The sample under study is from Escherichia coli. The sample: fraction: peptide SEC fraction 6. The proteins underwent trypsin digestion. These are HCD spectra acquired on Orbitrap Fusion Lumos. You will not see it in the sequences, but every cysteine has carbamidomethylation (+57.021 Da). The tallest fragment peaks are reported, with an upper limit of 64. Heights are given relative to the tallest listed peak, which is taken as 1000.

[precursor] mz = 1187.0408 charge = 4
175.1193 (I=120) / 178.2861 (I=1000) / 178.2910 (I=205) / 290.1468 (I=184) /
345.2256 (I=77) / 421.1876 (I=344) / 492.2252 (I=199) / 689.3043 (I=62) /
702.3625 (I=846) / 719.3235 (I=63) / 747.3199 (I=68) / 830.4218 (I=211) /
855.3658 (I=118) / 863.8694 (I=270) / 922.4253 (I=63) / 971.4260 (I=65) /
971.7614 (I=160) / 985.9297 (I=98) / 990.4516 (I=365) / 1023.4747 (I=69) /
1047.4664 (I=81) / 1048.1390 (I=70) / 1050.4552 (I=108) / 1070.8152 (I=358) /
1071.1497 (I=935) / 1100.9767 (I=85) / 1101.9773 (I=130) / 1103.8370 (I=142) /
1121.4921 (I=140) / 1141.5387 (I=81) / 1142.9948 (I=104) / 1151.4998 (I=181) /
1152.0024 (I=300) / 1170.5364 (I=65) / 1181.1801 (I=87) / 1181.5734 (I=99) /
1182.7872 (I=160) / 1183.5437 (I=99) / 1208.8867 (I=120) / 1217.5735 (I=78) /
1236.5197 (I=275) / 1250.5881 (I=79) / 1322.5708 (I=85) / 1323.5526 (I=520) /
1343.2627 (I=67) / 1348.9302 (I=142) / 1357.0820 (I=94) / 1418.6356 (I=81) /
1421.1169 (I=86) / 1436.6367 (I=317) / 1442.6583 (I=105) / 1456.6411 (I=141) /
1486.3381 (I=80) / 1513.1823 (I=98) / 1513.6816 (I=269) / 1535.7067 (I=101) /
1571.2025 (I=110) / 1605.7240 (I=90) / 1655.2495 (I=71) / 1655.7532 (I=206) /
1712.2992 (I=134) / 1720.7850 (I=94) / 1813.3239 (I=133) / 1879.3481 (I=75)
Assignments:
- y1, 175.1193
- y2, 290.1468
- y3, 421.1876
- y4, 492.2252
- b10++, 689.3043
- y6, 702.3625
- y7, 830.4218
- b13++, 863.8694
- b24+++, 971.4260
- b24+++ isotope, 971.7614
- b15++, 985.9297
- y8, 990.4516
- b16++, 1050.4552
- b27+++, 1070.8152
- b27+++ isotope, 1071.1497
- b17++, 1100.9767
- b28+++, 1103.8370
- y9, 1121.4921
- b29+++, 1141.5387
- b18-NH3++, 1142.9948
- b18++, 1151.4998
- b18++ isotope, 1152.0024
- b30+++, 1170.5364
- precursor-NH3++++, 1182.7872
- b31+++, 1208.8867
- b9, 1217.5735
- y10, 1236.5197
- y11, 1323.5526
- b22++, 1357.0820
- b36+++, 1418.6356
- b23++, 1421.1169
- y12, 1436.6367
- b24++, 1456.6411
- b25++, 1513.1823
- b25++ isotope, 1513.6816
- y13, 1535.7067
- b27++, 1605.7240
- b28++, 1655.2495
- b28++ isotope, 1655.7532
- y15, 1720.7850
Proposed peptide: HDREQYQLFCDSFPFETTPDQAQAINAVLSDMCQPLAMDR, probability 0.99
PTMs: only the fixed ones
Elemental formula: C203H306N56O68S4
Backbone bonds with an ion: 23 of 39
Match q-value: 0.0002
Species: Escherichia coli
Measured neutral mass: 4744.134 Da